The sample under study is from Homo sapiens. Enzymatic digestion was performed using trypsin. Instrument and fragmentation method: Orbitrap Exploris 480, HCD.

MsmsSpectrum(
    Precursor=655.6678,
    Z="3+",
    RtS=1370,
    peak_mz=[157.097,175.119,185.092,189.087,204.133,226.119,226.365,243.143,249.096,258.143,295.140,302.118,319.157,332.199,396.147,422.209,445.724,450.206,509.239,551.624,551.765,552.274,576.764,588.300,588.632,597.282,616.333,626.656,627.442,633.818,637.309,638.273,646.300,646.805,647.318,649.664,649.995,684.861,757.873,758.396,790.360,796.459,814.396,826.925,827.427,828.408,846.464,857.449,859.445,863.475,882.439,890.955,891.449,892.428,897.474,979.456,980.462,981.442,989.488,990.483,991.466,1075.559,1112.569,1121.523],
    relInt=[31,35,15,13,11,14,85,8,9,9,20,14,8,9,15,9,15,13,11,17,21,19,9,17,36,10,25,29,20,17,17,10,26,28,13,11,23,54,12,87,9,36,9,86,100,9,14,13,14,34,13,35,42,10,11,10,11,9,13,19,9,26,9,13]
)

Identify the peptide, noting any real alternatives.
SPQHFHRPDQGINIYR
How sure: 99%

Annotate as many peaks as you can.
157.097: a2 | 175.119: y1 | 185.092: b2 | 226.119: int(PQ) | 295.140: b3-H2O | 445.724: b7++ | 450.206: b4 | 551.765: b9++ | 597.282: b5 | 616.333: y10++ | 626.656: y15+++ | 649.664: p-H2O+++ | 649.995: p-NH3+++ | 684.861: y11++ | 757.873: b13++ | 758.396: y12++ | 826.925: y13++ | 827.427: y13++ 13C | 863.475: y7 | 882.439: y14-NH3++ | 890.955: y14++ | 891.449: y14++ 13C | 1075.559: y9